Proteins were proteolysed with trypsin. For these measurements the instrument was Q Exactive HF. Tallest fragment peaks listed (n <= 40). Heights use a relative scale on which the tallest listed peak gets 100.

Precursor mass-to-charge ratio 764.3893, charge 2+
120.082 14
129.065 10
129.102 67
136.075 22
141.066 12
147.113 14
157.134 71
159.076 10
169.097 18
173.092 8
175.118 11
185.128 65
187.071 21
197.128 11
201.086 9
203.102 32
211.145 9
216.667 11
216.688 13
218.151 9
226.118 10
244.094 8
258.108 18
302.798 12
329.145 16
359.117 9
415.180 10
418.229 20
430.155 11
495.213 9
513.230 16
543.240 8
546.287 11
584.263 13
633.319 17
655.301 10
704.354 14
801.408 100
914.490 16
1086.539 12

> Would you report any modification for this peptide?
No reportable modification.

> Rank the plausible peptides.
ALAGEGDLPASGAEAAK, 0.99

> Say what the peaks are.
147.113 y1, 218.151 y2, 418.229 y4, 546.287 y6, 633.319 y7, 704.354 y8, 801.408 y9, 914.490 y10, 1086.539 y12, 185.128 b2, 129.102 y1-H2O, 157.134 a2, 129.065 int AG, 141.066 int AS-H2O, 159.076 int AS, 169.097 int PA, 173.092 int AE-CO, 187.071 int GE, 201.086 int AE, 211.145 int LP, 244.094 int GEG, 258.108 int AGE, 329.145 int GAEA, 359.117 int GEGD, 415.180 int EGDL, 513.230 int PASGAE

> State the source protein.
Uncharacterized oxidoreductase C115.03 (IFM46972_00155, A0A8H3RGC0, Aspergillus udagawae), residues 343 to 359 (not unique: other genes encoding it, 5).